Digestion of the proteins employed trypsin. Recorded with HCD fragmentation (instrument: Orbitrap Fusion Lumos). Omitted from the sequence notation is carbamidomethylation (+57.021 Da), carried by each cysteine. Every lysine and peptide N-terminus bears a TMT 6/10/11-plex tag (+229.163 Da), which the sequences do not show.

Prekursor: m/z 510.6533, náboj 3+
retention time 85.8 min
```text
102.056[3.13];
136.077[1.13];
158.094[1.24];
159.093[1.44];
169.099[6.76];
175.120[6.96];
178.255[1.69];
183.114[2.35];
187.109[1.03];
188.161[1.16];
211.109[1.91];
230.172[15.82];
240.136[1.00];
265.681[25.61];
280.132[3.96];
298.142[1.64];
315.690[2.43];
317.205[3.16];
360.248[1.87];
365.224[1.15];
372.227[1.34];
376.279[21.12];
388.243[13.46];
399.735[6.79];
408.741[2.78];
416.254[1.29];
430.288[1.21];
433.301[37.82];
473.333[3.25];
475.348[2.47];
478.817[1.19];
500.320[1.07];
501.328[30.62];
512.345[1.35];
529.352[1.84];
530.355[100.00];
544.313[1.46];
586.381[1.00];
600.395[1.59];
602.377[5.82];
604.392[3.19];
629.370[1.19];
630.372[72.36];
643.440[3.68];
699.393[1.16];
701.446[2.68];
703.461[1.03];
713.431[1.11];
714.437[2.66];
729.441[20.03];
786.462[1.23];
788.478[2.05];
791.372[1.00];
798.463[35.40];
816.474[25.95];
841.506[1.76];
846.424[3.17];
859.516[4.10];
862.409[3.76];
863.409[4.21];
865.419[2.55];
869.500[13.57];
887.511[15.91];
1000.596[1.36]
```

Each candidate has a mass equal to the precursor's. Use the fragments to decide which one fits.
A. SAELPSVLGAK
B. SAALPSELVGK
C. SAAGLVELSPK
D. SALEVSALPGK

D, which is SALEVSALPGK.

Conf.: secure, 99%
Ion assignments: imm E = 102.056 | int VS-H2O = 169.099 | int VS = 187.109 | tag ion = 230.172 | y3++ = 265.681 | b1 = 317.205 | a2 = 360.248 | y1 = 376.279 | b2 = 388.243 | y2 = 433.301 | a3 = 473.333 | b3 = 501.328 | y3-H2O = 512.345 | y3 = 530.355 | a4 = 602.377 | b4 = 630.372 | y4 = 643.440 | a5 = 701.446 | b5 = 729.441 | a6 = 788.478 | b6-H2O = 798.463 | b6 = 816.474 | a7 = 859.516 | b7-H2O = 869.500 | b7 = 887.511 | b8 = 1000.596